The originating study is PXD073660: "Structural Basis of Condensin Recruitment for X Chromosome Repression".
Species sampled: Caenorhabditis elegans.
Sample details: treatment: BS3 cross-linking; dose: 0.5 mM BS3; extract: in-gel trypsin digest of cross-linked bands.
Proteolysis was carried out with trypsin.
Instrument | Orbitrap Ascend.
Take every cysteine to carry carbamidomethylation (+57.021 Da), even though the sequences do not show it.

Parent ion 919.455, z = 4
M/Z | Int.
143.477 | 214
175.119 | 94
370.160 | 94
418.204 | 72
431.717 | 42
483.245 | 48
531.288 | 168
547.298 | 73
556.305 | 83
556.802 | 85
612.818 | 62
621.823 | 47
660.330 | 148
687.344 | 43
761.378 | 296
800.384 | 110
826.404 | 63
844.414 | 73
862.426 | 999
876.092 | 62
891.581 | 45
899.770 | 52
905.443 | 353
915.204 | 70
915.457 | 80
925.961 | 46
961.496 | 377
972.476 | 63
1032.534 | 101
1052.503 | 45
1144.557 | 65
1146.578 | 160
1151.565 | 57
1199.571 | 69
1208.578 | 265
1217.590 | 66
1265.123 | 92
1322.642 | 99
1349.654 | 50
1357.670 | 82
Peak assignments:
- y_1, 175.119
- b_3, 370.160
- y_3, 418.204
- y_7++, 431.717
- b_4, 483.245
- y_4, 531.288
- b_10-H2O++, 547.298
- b_10++, 556.305
- b_10++ isotope, 556.802
- b_11-H2O++, 612.818
- b_11++, 621.823
- y_5, 660.330
- b_12++, 687.344
- y_6, 761.378
- y_7, 862.426
- b_24+++, 905.443
- prec-NH3++++, 915.204
- prec-NH3++++ isotope, 915.457
- y_8, 961.496
- y_9, 1032.534
- y_10, 1146.578
- y_20++, 1151.565
- b_21-H2O++, 1199.571
- b_21++, 1208.578
- b_22++, 1265.123
- b_24++, 1357.670
Best candidate: [Delta:H(2)C(2)]-VDELKGTLQTMMAENIRDNTELNAVTTELQDR
Est. probability: 0.70
Not ruled out: something unlisted, 0.30